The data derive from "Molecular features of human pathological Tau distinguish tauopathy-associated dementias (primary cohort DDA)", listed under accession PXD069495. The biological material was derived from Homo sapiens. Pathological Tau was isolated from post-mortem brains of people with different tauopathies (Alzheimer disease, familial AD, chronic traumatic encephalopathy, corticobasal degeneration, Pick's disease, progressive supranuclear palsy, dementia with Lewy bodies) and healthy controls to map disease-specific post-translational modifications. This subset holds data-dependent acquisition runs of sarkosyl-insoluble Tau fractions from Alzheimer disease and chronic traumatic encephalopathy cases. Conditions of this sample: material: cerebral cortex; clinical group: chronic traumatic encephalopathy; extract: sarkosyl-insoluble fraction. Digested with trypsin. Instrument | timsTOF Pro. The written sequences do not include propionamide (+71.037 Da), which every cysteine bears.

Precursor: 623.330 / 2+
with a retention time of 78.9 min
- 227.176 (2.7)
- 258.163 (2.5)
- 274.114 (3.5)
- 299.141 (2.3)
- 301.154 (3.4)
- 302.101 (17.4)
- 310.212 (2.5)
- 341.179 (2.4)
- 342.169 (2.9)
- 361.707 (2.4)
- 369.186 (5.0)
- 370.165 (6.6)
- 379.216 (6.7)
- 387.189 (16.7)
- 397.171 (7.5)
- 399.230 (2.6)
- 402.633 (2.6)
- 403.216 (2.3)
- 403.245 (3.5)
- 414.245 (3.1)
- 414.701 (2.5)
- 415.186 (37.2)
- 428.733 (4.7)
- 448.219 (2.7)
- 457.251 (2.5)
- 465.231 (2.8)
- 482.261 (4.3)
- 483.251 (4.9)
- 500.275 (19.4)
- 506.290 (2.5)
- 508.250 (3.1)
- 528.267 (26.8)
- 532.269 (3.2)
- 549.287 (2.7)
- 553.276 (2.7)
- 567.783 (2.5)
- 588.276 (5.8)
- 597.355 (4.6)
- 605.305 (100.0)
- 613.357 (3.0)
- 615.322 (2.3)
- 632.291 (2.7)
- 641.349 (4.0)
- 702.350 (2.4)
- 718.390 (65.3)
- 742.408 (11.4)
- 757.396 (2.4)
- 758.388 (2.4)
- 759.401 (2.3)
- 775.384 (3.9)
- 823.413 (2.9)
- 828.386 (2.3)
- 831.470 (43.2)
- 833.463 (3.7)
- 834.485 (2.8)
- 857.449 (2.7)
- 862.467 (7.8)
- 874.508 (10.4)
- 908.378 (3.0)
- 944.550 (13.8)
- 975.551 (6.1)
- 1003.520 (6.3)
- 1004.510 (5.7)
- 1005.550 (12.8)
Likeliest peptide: N(+0.98)GELLLPEGFR
Assignment confidence: secure, 98%
Mods: deamidation on N1 | Elemental formula: C56H88N14O18 | Calculated mass: 1244.6401 Da | Explained intensity: 67% | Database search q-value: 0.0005 | Protein: BTB/POZ domain-containing protein KCTD4 (KCTD4, Q8WVF5) | Neutral mass: 1244.645 Da | Order taken from the database: N1-E3, G9-R11
Interpreted peaks:
- 227.176 (2.7) internal LL
- 258.163 (2.5) ?
- 274.114 (3.5) ?
- 299.141 (2.3) ?
- 301.154 (3.4) ?
- 302.101 (17.4) b3+
- 310.212 (2.5) ?
- 341.179 (2.4) ?
- 342.169 (2.9) ?
- 361.707 (2.4) ?
- 369.186 (5.0) ?
- 370.165 (6.6) ?
- 379.216 (6.7) y3+
- 387.189 (16.7) a4+
- 397.171 (7.5) b4-H2O+
- 399.230 (2.6) ?
- 402.633 (2.6) ?
- 403.216 (2.3) ?
- 403.245 (3.5) ?
- 414.245 (3.1) ?
- 414.701 (2.5) ?
- 415.186 (37.2) b4+
- 428.733 (4.7) ?
- 448.219 (2.7) ?
- 457.251 (2.5) ?
- 465.231 (2.8) ?
- 482.261 (4.3) ?
- 483.251 (4.9) ?
- 500.275 (19.4) a5+
- 506.290 (2.5) ?
- 508.250 (3.1) y4+
- 528.267 (26.8) b5+
- 532.269 (3.2) ?
- 549.287 (2.7) ?
- 553.276 (2.7) ?
- 567.783 (2.5) ?
- 588.276 (5.8) y5-NH3+
- 597.355 (4.6) ?
- 605.305 (100.0) y5+
- 613.357 (3.0) a6+
- 615.322 (2.3) ?
- 632.291 (2.7) ?
- 641.349 (4.0) b6+
- 702.350 (2.4) ?
- 718.390 (65.3) y6+
- 742.408 (11.4) ?
- 757.396 (2.4) ?
- 758.388 (2.4) ?
- 759.401 (2.3) ?
- 775.384 (3.9) ?
- 823.413 (2.9) ?
- 828.386 (2.3) ?
- 831.470 (43.2) y7+
- 833.463 (3.7) ?
- 834.485 (2.8) ?
- 857.449 (2.7) ?
- 862.467 (7.8) ?
- 874.508 (10.4) ?
- 908.378 (3.0) ?
- 944.550 (13.8) y8+
- 975.551 (6.1) ?
- 1003.520 (6.3) ?
- 1004.510 (5.7) ?
- 1005.550 (12.8) ?